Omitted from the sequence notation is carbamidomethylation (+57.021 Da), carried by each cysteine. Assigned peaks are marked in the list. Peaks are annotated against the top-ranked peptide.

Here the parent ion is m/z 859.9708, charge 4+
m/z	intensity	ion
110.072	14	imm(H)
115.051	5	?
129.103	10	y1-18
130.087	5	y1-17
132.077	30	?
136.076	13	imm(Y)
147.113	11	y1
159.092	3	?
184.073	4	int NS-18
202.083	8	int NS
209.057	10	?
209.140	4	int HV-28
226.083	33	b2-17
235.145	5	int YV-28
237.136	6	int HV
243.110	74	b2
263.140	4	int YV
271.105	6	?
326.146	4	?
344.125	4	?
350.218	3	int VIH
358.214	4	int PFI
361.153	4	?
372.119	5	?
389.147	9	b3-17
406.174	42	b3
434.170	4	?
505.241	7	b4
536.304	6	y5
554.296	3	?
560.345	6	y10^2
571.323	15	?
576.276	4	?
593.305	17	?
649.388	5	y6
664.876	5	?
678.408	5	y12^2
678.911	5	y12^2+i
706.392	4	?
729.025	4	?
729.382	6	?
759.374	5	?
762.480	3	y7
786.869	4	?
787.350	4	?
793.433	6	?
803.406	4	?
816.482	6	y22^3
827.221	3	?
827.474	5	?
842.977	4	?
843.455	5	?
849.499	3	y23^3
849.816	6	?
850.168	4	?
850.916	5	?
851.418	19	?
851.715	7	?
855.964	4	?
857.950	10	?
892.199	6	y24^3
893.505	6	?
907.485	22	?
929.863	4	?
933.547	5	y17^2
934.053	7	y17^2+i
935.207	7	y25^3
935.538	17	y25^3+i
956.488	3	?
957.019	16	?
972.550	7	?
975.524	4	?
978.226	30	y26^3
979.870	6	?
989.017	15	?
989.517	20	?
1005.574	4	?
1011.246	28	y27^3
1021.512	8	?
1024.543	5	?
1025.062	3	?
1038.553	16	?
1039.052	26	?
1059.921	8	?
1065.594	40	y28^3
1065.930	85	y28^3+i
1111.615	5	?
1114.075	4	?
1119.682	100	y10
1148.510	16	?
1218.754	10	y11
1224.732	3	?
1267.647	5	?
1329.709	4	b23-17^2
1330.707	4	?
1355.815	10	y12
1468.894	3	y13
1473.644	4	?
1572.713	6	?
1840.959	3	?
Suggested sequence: NQYVEEQVSQRPLPNSVIHVPFIIISSSKK
Assignment confidence: 99%
Mods: none | Elemental formula: C155H250N42O46 | Calculated mass: 3435.8514 Da | Explained intensity: 59% | Source protein: Transcription factor Dp family member 3 (TFDP3, Q5H9I0) | Species: Homo sapiens | Precursor neutral mass: 3435.854 Da | Residues the ladder does not order: N1-Q2, S9-L13, P14-V17, P21-I23, S26-K29

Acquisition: The sample material stems from Homo sapiens. The proteins underwent trypsin digestion. Fragmentation mode: HCD.